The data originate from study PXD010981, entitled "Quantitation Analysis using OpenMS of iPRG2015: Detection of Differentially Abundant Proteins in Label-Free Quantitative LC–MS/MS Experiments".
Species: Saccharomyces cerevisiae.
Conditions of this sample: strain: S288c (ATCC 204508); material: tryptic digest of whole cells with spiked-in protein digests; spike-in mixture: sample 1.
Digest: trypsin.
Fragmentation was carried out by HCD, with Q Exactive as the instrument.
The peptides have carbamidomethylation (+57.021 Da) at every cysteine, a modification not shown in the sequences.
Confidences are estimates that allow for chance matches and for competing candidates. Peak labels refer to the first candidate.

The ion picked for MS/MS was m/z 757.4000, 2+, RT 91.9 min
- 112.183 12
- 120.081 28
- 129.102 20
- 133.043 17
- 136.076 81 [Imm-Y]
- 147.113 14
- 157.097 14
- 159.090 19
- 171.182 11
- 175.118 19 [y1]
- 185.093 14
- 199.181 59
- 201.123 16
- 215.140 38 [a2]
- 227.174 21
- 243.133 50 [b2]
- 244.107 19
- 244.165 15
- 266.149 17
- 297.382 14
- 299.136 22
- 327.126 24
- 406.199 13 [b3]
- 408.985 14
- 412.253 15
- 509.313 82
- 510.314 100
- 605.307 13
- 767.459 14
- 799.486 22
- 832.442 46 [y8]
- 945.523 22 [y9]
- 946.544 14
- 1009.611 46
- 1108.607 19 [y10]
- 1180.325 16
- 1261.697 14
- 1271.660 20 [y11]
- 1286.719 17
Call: LEYYLDTLASAVR (prob. 90%)
PTMs: none; Formula: C69H108N16O22; Mass error: +2.0 ppm; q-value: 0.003; Measured neutral mass: 1512.785 Da; Order not shown by the fragments: L1-E2, D6-V12